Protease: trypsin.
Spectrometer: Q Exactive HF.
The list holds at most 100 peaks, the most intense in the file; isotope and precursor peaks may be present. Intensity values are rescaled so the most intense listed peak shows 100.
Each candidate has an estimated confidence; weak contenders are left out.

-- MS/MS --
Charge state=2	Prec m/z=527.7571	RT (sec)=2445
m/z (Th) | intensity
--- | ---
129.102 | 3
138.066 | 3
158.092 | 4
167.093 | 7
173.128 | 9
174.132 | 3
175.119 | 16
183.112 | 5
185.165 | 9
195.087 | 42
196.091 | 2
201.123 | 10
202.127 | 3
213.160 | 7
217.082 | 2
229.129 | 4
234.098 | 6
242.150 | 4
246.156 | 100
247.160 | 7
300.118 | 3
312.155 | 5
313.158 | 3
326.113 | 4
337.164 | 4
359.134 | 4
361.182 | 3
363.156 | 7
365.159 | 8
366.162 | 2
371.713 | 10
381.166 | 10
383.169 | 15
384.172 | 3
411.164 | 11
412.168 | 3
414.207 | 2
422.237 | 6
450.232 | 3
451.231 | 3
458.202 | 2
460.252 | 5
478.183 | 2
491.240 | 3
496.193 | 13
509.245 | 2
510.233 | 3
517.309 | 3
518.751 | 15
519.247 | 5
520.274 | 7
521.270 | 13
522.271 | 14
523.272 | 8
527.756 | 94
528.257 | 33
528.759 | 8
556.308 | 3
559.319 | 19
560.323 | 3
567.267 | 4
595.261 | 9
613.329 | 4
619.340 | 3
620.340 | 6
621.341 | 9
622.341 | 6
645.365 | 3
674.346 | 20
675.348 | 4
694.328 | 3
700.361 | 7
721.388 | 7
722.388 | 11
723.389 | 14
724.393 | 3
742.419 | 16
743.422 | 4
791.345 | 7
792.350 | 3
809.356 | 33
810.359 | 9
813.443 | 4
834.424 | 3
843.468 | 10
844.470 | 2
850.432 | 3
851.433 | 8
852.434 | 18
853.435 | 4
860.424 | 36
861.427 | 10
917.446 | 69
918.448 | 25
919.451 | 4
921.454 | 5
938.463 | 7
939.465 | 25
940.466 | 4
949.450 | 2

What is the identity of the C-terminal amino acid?
R = arginine.

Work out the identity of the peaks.
175.12 = y(1), 246.16 = y(2), 361.18 = y(3), 460.25 = y(4), 559.32 = y(5), 674.35 = y(6), 860.42 = y(7), 917.45 = y(8), 195.09 = b(2), 381.17 = b(3), 496.19 = b(4), 595.26 = b(5), 694.33 = b(6), 809.36 = b(7), 158.09 = y(1)-NH3, 229.13 = y(2)-NH3, 363.16 = b(3)-H2O, 478.18 = b(4)-H2O, 791.35 = b(7)-H2O, 167.09 = a(2), 567.27 = a(5), 518.75 = precursor-H2O^2+, 527.76 = precursor^2+, 359.13 = int. GWD, 458.20 = int. GWDV, 196.09 = b(2) isotope, 247.16 = y(2) isotope, 528.26 = precursor^2+ isotope, 528.76 = precursor^2+ 2nd isotope, 560.32 = y(5) isotope, 675.35 = y(6) isotope, 792.35 = b(7)-H2O isotope, 810.36 = b(7) isotope, 861.43 = y(7) isotope, 918.45 = y(8) isotope, 919.45 = y(8) 2nd isotope

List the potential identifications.
#1 HGWDVVDAR | almost certain, 99%
Looks chimeric with: LVTPQTLQR/2 at m/z 528.31, with 213.16 = b(2), 517.31 = y(4), 645.37 = y(5), 742.42 = y(6), 843.47 = y(7)